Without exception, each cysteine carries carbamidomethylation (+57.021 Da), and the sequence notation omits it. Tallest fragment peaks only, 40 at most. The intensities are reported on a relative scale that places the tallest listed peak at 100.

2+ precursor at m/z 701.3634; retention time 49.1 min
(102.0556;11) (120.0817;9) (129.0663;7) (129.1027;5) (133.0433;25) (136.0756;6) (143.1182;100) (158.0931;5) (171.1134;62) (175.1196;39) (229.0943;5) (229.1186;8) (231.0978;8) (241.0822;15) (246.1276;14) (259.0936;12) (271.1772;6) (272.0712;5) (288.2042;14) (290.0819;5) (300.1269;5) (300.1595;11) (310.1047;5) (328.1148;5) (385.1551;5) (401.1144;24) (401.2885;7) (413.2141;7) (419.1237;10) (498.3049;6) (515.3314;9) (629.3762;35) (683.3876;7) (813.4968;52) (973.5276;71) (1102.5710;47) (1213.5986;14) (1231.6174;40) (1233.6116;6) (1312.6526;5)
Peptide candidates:
* AVEECIANNILR [almost certain, 99%]
Calculated monoisotopic mass: 1400.7082 Da
Intensity explained: 90%
Bond coverage: 9 of 11
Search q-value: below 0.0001
Precursor neutral mass: 1400.712 Da
Interpreted peaks: [(143.1182, "a2"), (973.5276, "y8"), (171.1134, "b2"), (813.4968, "y7"), (1102.5710, "y9"), (1231.6174, "y10"), (175.1196, "y1"), (629.3762, "y5"), (133.0433, "imm. C(cam)"), (401.1144, "EEC-H2O internal"), (241.0822, "EE-H2O internal"), (288.2042, "y2"), (1213.5986, "y10-H2O"), (259.0936, "EE internal"), (102.0556, "imm. E"), (300.1595, "b3"), (419.1237, "EEC internal"), (515.3314, "y4"), (229.1186, "VE internal"), (231.0978, "EE-CO internal"), (401.2885, "y3"), (683.3876, "y6-NH3"), (413.2141, "IANN internal"), (498.3049, "y4-NH3"), (271.1772, "y2-NH3"), (229.0943, "NN internal"), (290.0819, "EC internal"), (272.0712, "EC-H2O internal"), (158.0931, "y1-NH3")]

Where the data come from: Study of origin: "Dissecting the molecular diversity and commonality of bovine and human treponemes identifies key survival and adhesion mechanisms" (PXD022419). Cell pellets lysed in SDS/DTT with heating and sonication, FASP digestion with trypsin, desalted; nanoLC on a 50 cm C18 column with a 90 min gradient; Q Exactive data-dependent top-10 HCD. The sample: material: cell pellet. Protease used: trypsin. Spectra from Q Exactive.